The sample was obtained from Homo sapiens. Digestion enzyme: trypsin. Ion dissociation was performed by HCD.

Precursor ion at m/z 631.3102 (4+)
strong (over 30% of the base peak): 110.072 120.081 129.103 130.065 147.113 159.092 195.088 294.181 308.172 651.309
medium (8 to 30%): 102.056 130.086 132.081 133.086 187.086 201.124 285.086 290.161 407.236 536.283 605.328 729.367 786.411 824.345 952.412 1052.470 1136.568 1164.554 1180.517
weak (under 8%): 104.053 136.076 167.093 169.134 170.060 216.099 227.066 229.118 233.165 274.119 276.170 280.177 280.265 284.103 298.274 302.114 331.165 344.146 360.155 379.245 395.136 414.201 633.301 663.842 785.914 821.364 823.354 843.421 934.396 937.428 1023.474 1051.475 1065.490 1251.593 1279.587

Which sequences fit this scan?
HGIVEDWDLMERFMEQVIFK, 99%

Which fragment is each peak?
E immonium	102.06
M immonium	104.05
H immonium	110.07
F immonium	120.08
y1-H2O	129.10
y1-NH3	130.09
y1	147.11
W immonium	159.09
a2	167.09
b2	195.09
int VE-CO	201.12
int VE	229.12
int DW-CO	274.12
y2-H2O	276.17
a3	280.18
b3-H2O	290.16
y2	294.18
int DW	302.11
b3	308.17
int VED	344.15
a4	379.25
b4	407.24
b5	536.28
b6-H2O	633.30
b6	651.31
y10^2	663.84
y11^2	729.37
y12^2	785.91
y12^2 M+1	786.41
y13^2	843.42
b8-H2O	934.40
b8	952.41
b9	1065.49

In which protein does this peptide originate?
Actin-related protein 3 (ACTR3, P61158), residues 80 to 99.

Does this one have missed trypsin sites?
Yes; the enzyme missed 1, after R12.

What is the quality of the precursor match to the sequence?
The theoretical value, m/z 631.3106, yields a relative error of -0.7 ppm.